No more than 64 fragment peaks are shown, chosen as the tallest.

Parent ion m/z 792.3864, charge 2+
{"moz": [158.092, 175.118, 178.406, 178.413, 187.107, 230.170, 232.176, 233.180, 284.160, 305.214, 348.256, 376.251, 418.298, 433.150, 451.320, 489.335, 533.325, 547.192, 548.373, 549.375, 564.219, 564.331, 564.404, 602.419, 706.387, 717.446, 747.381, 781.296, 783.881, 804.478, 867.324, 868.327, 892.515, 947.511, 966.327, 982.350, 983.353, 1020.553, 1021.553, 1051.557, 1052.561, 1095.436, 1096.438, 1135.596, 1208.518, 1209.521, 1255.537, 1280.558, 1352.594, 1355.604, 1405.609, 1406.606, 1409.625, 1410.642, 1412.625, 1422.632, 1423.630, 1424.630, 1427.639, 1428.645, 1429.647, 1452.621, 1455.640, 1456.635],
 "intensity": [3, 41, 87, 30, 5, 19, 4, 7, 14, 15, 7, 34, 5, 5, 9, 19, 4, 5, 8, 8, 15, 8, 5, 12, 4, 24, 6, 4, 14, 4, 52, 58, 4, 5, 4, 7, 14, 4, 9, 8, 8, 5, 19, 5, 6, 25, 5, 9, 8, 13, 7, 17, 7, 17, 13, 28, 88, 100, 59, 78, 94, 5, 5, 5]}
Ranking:
* (+304.21)-ALLDSSENC(+57.02)DR: 99%
Mods: a TMTpro tag on the N-terminus and carbamidomethylation on C9 | Precursor error: +0.0 ppm | Share of listed intensity explained: 26% | Bond coverage: 7 of 10 | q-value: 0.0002 | Organism: Homo sapiens | Order taken from the database: S6-E7, N8-D10
Assignments:
  158.092 y1-17
  175.118 y1
  305.214 whole tag
  348.256 a1
  376.251 b1
  433.150 y3-17
  489.335 b2
  547.192 y4-17
  564.219 y4
  602.419 b3
  717.446 b4
  804.478 b5
  867.324 y7
  868.327 y7 13C
  982.350 y8
  1020.553 b7
  1095.436 y9
  1208.518 y10

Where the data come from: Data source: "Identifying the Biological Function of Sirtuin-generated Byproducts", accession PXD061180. The sample was prepared from Homo sapiens. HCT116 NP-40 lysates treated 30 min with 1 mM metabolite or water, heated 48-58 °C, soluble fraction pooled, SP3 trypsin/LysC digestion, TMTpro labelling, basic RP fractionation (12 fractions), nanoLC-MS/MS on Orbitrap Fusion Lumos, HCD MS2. Sample details: strain: HCT116; material: cell lysate; extract: soluble fraction after 48-58 °C heat gradient; multiplexed treatments: water control, O-acetyl-ADP-ribose, ADP-ribose, nicotinamide, NAD, AMP (1 mM each). enzyme=trypsin. Instrument: Orbitrap Fusion Lumos; fragmentation: HCD.